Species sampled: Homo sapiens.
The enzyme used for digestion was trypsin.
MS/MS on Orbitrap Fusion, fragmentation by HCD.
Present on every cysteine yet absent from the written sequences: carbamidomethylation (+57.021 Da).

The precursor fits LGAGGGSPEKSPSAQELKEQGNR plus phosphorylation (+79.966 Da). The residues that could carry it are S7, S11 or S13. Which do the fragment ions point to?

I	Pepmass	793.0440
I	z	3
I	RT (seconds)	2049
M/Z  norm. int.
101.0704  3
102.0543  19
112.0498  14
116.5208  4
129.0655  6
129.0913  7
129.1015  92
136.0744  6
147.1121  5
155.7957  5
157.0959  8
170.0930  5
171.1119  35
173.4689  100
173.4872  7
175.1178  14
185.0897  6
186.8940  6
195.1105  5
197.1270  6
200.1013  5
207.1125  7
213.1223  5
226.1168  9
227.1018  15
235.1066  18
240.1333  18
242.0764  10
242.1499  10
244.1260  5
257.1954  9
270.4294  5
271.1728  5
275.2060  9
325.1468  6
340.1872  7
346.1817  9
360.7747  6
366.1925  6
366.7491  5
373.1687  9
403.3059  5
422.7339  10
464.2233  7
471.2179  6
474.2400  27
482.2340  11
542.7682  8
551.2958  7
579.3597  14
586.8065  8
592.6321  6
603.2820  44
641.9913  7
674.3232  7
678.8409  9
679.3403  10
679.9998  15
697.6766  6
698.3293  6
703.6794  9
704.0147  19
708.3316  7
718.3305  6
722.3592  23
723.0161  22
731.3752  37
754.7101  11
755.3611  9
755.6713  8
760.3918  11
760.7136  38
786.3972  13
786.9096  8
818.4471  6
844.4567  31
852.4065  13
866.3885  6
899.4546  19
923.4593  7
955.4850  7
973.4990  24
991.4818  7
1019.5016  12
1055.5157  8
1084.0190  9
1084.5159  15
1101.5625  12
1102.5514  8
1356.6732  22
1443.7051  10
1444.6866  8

The site is S7, and the peptide is written LGAGGGS[Phospho]PEKSPSAQELKEQGNR. Localization to S7 is in line with y13²⁺ at 722.3592, y14²⁺ at 786.3972 and y16²⁺ at 899.4546; localization to S11 is not. Placement on S7 fits y13²⁺ at 722.3592, y16²⁺ at 899.4546 and y12 at 1356.6732; placement on S13 does not.

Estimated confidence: confident
Fragment ions:
ion	m/z
y1	175.1178
y3	346.1817
y4	474.2400
y5	603.2820
y6	731.3752
y6²⁺	366.1925
y7	844.4567
y7²⁺	422.7339
y8	973.4990
y9	1101.5625
y10²⁺	586.8065
y12	1356.6732
y12²⁺	678.8409
y13	1443.7051
y13²⁺	722.3592
y14²⁺	786.3972
y16²⁺	899.4546
b2	171.1119
b3	242.1499
y8-H2O	955.4850
y9-NH3²⁺	542.7682
y20-H3PO4²⁺	1019.5016
b7-H3PO4	482.2340
b9-H3PO4	708.3316
b11-H3PO4	923.4593
b16-H3PO4²⁺	718.3305
p-H3PO4³⁺	760.3918
Imm-Q	101.0704
Imm-E	102.0543
y12²⁺ 13C	679.3403